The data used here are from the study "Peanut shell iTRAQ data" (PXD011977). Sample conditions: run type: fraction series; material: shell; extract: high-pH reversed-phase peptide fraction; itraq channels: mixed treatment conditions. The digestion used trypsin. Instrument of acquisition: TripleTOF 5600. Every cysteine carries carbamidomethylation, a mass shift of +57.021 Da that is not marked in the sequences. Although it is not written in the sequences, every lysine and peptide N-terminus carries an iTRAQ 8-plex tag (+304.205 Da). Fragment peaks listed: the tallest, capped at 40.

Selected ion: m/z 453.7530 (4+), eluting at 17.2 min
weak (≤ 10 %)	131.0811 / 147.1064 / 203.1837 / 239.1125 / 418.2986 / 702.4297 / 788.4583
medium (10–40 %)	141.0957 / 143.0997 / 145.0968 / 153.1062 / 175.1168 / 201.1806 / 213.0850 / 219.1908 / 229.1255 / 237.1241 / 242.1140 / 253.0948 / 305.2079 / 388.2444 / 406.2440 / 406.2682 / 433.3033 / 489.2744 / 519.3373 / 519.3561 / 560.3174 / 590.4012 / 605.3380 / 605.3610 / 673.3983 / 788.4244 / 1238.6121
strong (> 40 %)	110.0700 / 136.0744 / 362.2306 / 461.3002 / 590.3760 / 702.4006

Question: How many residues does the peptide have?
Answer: The peptide has 15 residues.

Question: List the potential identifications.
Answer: GVLPDTHDLAATAAR, 99%

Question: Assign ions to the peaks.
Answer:
* 110.0700 = imm(H)
* 175.1168 = y1
* 229.1255 = y2-17
* 362.2306 = b1
* 433.3033 = a2
* 461.3002 = b2
* 489.2744 = y5
* 560.3174 = y6
* 673.3983 = y7
* 788.4244 = y8
* 1238.6121 = y12